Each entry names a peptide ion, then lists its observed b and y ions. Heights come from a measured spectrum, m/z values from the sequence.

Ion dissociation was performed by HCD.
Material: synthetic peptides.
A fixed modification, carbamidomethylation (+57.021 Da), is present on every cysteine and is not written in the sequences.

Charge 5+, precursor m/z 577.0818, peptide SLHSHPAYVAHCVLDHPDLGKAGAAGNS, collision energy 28
201.123	53	b2
220.093	13	y2
281.640	19	b5++
338.175	41	y8++
338.182	41	b3
365.685	21	b7++
425.214	17	b4
447.217	44	b8++
454.212	14	b12+++
476.210	10	y6
487.235	16	b13+++
496.751	26	b9++
529.267	72	y12++
532.270	36	b10++
562.273	54	b5
563.272	43	b15+++
597.797	13	y13++
600.799	23	b11++
608.958	21	b16+++
630.636	12	y19+++
641.309	29	b17+++
655.310	27	y14++
659.326	26	b6
680.814	16	b12++
711.852	18	y15++
718.013	28	y21+++
730.349	53	b13++
730.363	53	b7
732.363	37	y9
736.353	28	b20+++
761.386	16	y16++
774.043	31	y23+++
779.052	20	b21+++
819.729	13	y24+++
841.402	22	y17++
844.404	69	b15++
845.417	100	b24+++
893.426	22	b8
894.426	15	y26+++
912.934	14	b16++
960.474	18	y11
992.495	13	b9
1063.532	14	b10

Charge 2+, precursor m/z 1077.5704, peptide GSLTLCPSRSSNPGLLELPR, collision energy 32
175.119	47	y1
272.172	50	y2
359.193	34	b4
385.256	76	y3
472.277	21	b5
707.841	32	b14++
761.920	37	y14++
820.925	28	b16++
894.541	79	y8
898.478	28	y16++
972.493	29	b9
1059.525	43	b10
1182.648	52	y11
1260.600	69	b12
1769.885	100	b17
1882.969	50	b18

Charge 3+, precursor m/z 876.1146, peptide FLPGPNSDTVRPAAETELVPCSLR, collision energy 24
175.119	4	y1
261.160	24	b2
316.663	5	y5++
415.234	2	b4
632.318	30	y5
731.387	8	y6
799.920	5	y14++
827.415	25	b16++
849.454	4	y15++
899.978	6	y16++
957.491	4	y17++
1001.007	7	y18++
1074.561	3	y9
1106.555	15	y20++
1135.066	12	y21++
1183.592	37	y22++
1184.606	100	b11